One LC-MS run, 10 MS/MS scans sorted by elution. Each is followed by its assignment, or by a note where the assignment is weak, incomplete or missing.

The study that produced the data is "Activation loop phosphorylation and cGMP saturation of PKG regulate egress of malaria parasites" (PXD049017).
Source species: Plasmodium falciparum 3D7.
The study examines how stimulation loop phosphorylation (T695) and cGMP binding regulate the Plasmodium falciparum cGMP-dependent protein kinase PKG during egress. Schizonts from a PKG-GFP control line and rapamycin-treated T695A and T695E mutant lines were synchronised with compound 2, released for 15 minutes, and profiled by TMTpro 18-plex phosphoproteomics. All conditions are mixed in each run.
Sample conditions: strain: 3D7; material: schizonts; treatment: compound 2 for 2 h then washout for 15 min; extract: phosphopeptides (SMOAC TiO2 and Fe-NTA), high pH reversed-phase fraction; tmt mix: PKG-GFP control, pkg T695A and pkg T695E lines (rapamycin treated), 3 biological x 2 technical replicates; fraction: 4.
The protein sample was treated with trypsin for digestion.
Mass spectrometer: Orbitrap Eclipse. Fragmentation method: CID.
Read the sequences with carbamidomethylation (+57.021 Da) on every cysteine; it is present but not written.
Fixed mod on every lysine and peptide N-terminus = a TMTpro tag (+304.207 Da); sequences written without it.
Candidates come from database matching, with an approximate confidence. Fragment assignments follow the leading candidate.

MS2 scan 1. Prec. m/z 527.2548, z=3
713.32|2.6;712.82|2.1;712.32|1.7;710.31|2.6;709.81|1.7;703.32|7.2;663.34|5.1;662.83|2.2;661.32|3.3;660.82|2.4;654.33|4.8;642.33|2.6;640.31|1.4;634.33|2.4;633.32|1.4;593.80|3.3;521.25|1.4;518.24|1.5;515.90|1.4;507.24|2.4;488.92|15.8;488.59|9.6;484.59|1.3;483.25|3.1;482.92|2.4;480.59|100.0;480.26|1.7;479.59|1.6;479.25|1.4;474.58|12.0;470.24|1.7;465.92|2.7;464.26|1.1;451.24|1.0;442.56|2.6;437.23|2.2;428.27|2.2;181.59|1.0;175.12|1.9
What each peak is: 703.32 (b8^2+), 654.33 (b8-98^2+), 428.27 (y3), 175.12 (y1), 521.25 (p-18^3+)
Rank 1: CYSNRS(+79.97)PRR
Est. probability: 70%
Also possible: CYS(+79.97)NRSPRR 15%
Same sequence; the site is what is uncertain.
From protein: RNA-binding protein, putative (PF3D7_1004400, Q8IJZ3); Residues: 132-140

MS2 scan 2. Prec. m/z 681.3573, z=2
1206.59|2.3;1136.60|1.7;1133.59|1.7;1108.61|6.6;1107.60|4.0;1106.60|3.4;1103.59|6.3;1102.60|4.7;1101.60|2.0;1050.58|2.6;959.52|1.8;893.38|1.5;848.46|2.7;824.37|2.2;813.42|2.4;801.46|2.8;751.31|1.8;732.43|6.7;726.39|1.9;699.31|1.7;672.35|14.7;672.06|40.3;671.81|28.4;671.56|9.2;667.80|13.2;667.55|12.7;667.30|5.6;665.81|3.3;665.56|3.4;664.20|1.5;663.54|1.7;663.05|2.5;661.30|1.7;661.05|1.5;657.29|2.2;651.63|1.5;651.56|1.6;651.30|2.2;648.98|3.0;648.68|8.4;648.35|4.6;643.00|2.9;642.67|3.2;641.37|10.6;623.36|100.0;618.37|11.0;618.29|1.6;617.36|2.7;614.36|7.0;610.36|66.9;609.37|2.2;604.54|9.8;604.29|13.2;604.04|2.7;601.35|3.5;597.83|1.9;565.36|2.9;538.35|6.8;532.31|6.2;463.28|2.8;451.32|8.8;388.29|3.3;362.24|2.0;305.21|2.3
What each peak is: 672.35 (p-18^2+), 451.32 (y1), 538.35 (y2), 732.43 (y4), 532.31 (b3-98), 463.28 (b2), 801.46 (y5-98), 813.42 (b6-98), 305.21 (tag ion), 824.37 (b5), 362.24 (b1), 726.39 (b5-98), 893.38 (b6-18)
Rank 1: GTS(+79.97)GHSK
Est. probability: 90%
Precursor error: +0.2 ppm; Backbone bonds with an ion: 5 of 6; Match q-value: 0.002; From protein: 26S proteasome regulatory subunit 4 homolog (PF3D7_1008400, Q8IJW0); Residues: 51-57

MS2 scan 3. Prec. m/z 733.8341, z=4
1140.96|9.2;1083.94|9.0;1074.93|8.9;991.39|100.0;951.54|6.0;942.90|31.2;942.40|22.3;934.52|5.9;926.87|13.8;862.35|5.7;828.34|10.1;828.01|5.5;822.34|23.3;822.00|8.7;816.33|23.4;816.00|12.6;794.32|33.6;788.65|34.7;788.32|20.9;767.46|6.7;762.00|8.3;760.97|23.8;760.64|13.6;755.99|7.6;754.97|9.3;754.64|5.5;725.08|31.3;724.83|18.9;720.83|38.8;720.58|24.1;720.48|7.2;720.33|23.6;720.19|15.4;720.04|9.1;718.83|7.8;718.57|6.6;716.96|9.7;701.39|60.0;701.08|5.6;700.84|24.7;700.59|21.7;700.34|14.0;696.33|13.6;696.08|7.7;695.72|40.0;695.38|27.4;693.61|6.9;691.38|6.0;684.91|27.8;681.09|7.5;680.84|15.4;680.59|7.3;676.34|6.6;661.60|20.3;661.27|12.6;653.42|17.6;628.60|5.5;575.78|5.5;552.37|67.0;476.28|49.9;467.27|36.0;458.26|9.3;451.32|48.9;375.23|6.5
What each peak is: 991.39 (b12^2+), 552.37 (y2), 476.28 (y6^2+), 451.32 (y1), 467.27 (y6-18^2+), 794.32 (b16^3+), 942.90 (b12-98^2+ M+1), 760.97 (b15^3+ M+1), 942.40 (b12-98^2+), 661.60 (b12^3+ M+1), 653.42 (y3), 926.87 (b11^2+), 760.64 (b15^3+), 661.27 (b12^3+), 828.34 (b17^3+ M+1), 693.61 (b13^3+), 767.46 (y4), 375.23 (y4-18^2+), 951.54 (y6), 934.52 (y6-17), 862.35 (b10^2+), 828.01 (b17^3+), 575.78 (b6^2+)
Rank 1: HRRNS(+79.97)DNS(+79.97)YEEEPSNTTK
Est. probability: 75%
Also possible: HRRNS(+79.97)DNSY(+79.97)EEEPSNTTK 15%; HRRNSDNS(+79.97)Y(+79.97)EEEPSNTTK 5%
Same sequence; the site is what is uncertain.
From protein: Phosphoglycerate mutase (PF3D7_1409600, Q8ILZ9); Residues: 701-718

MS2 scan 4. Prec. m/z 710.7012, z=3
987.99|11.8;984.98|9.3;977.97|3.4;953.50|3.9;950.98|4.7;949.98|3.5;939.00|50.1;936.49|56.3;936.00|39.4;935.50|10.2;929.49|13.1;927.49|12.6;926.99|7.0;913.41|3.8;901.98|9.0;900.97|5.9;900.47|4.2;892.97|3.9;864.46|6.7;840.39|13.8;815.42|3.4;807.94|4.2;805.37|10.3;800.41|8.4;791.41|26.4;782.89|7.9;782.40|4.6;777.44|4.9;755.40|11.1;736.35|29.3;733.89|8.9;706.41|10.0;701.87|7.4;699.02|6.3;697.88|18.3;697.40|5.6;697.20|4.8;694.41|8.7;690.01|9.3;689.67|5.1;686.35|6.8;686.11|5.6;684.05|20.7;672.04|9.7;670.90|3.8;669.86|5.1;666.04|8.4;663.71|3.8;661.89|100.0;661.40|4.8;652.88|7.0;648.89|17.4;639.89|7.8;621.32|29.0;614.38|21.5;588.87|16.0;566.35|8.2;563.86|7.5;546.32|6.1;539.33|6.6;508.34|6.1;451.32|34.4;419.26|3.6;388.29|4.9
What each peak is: 451.32 (y1), 736.35 (b4), 621.32 (b3), 791.41 (b9-98^2+), 614.38 (y5^2+), 697.88 (y6^2+), 648.89 (y6-98^2+), 840.39 (b9^2+), 755.40 (y7^2+), 805.37 (b5-98), 706.41 (y7-98^2+), 733.89 (b8-98^2+), 694.41 (y3), 566.35 (y2), 782.89 (b8^2+), 563.86 (y4^2+), 669.86 (b7-98^2+), 777.44 (internal TKQD), 419.26 (b1)
Rank 1: NSDDS(+79.97)TKQDK
Est. probability: 95%
Precursor error: -0.3 ppm; Backbone bonds with an ion: 8 of 9; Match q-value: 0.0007; From protein: HECT-type E3 ubiquitin transferase (PF3D7_0826100, Q8IB94); Residues: 3128-3137

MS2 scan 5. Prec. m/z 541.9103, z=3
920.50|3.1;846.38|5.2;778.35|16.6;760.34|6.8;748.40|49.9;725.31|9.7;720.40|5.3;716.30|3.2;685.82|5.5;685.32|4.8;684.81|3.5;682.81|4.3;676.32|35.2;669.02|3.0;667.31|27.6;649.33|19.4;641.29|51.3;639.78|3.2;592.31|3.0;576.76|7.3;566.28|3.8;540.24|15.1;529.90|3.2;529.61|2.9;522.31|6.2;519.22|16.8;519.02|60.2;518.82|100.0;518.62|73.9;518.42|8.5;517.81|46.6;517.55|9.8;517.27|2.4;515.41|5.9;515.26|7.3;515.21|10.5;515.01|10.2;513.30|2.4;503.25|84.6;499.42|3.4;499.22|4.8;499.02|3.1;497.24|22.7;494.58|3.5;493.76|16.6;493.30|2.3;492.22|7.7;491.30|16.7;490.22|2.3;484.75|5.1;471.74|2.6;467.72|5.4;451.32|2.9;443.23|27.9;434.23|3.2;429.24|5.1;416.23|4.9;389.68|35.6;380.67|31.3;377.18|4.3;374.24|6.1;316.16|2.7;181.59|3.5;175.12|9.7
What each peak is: 641.29 (y5), 748.40 (b5-98), 389.68 (y6^2+), 676.32 (b10-98^2+), 380.67 (y6-18^2+), 443.23 (b6-98^2+), 649.33 (b4-98), 493.76 (b7-98^2+), 778.35 (y6), 540.24 (y4), 175.12 (y1), 725.31 (b10^2+), 492.22 (b6^2+), 576.76 (y10^2+), 760.34 (y6-18), 467.72 (y8^2+), 846.38 (b5), 377.18 (y3), 716.30 (b10-18^2+), 592.31 (b3-98)
Rank 1: S(+79.97)MSGVHTYSDR
Est. probability: 85%
Also possible: SMS(+79.97)GVHTYSDR 10%
Same sequence; the site is what is uncertain.
Precursor error: +0.4 ppm; Backbone bonds with an ion: 7 of 10; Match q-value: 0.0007; From protein: Regulator of chromosome condensation, putative (PF3D7_0418600, Q8I1Q1); Residues: 1598-1608

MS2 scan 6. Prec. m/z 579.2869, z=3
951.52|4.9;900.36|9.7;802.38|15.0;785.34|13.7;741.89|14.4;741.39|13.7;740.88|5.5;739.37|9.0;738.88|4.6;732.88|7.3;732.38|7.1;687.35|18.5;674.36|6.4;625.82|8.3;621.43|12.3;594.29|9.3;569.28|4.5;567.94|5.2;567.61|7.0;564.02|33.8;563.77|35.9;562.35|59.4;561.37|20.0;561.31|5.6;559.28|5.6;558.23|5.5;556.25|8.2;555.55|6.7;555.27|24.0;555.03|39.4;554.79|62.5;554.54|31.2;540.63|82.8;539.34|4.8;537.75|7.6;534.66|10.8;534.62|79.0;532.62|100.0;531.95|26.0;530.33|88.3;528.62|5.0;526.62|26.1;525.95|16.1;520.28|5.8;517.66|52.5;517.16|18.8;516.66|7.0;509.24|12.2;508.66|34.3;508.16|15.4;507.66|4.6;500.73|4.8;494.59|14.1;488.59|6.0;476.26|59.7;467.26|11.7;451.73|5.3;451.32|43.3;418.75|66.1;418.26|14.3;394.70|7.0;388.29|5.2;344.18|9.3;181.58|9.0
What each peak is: 418.75 (b4^2+), 476.26 (b5^2+), 687.35 (y6-98), 802.38 (y7-98), 785.34 (y6), 467.26 (b5-18^2+), 900.36 (y7), 344.18 (y6-98^2+), 625.82 (b8-98^2+), 732.88 (b10-98^2+ M+1), 732.38 (b10-98^2+), 951.52 (b5)
Rank 1: LRFDDTS(+79.97)ERGR
Est. probability: 65%
Also possible: LRFDDT(+79.97)SERGR 35%
Same sequence; the site is what is uncertain.
From protein: Uncharacterized protein (PF3D7_1326500, A0A5K1K847); Residues: 211-221

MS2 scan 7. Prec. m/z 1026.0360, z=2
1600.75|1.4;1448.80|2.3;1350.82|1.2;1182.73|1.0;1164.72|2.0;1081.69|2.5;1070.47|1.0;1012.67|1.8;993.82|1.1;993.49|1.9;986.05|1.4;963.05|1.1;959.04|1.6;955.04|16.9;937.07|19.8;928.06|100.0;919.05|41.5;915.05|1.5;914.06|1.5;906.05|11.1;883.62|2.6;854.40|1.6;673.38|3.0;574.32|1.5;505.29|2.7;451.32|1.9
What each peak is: 673.38 (b4-98), 505.29 (b2), 883.62 (y2), 1081.69 (y4-98), 1448.80 (y7-98), 451.32 (y1), 1012.67 (y3), 854.40 (b5-18), 574.32 (b3-98), 1600.75 (b8), 1070.47 (b7-98), 1182.73 (y5-98)
Rank 1: AES(+79.97)VTS(+79.97)EKK
Est. probability: 60%
Also possible: AES(+79.97)VT(+79.97)SEKK 30%
Same sequence; the site is what is uncertain.
From protein: Polyadenylate-binding protein-interacting protein 1, putative (PF3D7_1107300, Q8IIS9); Residues: 1877-1885

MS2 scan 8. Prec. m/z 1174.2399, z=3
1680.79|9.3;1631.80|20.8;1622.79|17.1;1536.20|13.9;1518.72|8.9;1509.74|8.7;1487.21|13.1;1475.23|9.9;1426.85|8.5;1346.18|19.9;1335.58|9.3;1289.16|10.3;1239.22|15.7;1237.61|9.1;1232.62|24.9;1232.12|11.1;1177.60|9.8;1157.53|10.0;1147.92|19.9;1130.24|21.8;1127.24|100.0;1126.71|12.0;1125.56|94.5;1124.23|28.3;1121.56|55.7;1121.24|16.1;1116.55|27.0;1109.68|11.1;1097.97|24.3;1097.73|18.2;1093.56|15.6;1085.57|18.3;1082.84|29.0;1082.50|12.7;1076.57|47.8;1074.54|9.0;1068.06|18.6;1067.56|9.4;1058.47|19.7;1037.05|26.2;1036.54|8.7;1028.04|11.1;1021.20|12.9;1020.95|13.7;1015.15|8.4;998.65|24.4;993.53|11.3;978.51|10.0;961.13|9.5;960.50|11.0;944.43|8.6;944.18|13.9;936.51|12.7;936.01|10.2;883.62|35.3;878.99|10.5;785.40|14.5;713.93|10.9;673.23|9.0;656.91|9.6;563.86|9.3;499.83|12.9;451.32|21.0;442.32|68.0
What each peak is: 442.32 (y2^2+), 883.62 (y2), 1232.62 (y16^2+ M+1), 998.65 (y3), 451.32 (y1), 1058.47 (b6), 1093.56 (y14^2+), 499.83 (y3^2+), 936.51 (y11^2+ M+1), 1126.71 (y4), 1109.68 (y4-17), 1028.04 (y13-17^2+), 1232.12 (y16^2+), 960.50 (b6-98), 713.93 (y7^2+), 878.99 (y10^2+), 936.01 (y11^2+), 656.91 (y6^2+), 563.86 (y4^2+), 1335.58 (b8), 1237.61 (b8-98), 1074.54 (b7-98), 1036.54 (y13^2+), 1426.85 (y7)
Rank 1: TS(+79.97)EENINYNSNNSNENSVQDKK
Est. probability: 60%
Also possible: T(+79.97)SEENINYNSNNSNENSVQDKK 40%
Same sequence; the site is what is uncertain.
From protein: RNA-binding protein musashi, putative (PF3D7_0916700, Q8I2Y5); Residues: 2-23

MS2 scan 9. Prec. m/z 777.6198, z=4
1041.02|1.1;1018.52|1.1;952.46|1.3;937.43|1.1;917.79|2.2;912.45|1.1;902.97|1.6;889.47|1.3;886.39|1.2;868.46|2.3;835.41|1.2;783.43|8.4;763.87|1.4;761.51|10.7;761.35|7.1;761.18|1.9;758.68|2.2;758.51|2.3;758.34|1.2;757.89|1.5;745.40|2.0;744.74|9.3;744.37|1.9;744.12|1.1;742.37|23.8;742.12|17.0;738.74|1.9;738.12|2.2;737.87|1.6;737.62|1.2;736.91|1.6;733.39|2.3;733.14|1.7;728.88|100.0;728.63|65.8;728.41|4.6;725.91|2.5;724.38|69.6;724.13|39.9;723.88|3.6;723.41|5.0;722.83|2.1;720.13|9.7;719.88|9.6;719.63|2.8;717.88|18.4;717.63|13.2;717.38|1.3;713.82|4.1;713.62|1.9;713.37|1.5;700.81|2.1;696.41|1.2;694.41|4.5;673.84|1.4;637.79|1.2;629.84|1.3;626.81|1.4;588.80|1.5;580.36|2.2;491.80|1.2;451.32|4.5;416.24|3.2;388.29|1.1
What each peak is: 783.43 (b8^2+), 451.32 (y1), 694.41 (y3), 416.24 (y4^2+), 725.91 (b7^2+), 868.46 (b10-98^2+), 580.36 (y2), 722.83 (y9-98^2+), 588.80 (y7-98^2+), 889.47 (b5), 637.79 (y7^2+), 886.39 (b16^3+), 1018.52 (b6)
Rank 1: NNNIEEKDTS(+79.97)S(+79.97)FEHNEK
Est. probability: 75%
Also possible: NNNIEEKDT(+79.97)SS(+79.97)FEHNEK 15%
Same sequence; the site is what is uncertain.
From protein: Zinc finger protein, putative (PF3D7_1008100, Q8IJW2); Residues: 1133-1149

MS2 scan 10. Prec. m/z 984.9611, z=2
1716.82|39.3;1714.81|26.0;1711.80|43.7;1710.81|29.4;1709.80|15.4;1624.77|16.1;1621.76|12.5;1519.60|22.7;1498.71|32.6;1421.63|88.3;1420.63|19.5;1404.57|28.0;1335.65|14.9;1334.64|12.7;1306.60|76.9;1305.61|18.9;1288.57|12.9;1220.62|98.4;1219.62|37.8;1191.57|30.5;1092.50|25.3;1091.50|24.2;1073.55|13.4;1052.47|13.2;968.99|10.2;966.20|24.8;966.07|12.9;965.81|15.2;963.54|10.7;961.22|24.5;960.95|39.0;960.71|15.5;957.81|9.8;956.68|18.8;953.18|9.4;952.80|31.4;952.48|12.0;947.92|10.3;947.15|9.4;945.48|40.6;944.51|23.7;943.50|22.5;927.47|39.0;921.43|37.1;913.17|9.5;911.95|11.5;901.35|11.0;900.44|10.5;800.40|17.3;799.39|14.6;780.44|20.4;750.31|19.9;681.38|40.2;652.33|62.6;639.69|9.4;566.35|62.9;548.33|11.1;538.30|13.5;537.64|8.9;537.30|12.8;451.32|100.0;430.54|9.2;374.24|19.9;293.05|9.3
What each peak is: 451.32 (y1), 566.35 (y2), 652.33 (b3-98), 681.38 (y3), 1219.62 (y7), 1092.50 (b6-98 M+1), 1091.50 (b6-98), 944.51 (y5 M+1), 943.50 (y5), 780.44 (y4), 750.31 (b3), 1420.63 (b9-98), 1305.61 (b8-98), 1335.65 (y8 M+1), 799.39 (b4-98), 537.30 (b2-98), 1334.64 (y8), 548.33 (y2-18)
Rank 1: S(+79.97)YDFEYVDDK
Est. probability: 99%
Precursor error: +1.3 ppm; Backbone bonds with an ion: 7 of 9; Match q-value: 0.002; From protein: Uncharacterized protein (PF3D7_1013200, Q8IJR3); Residues: 27-36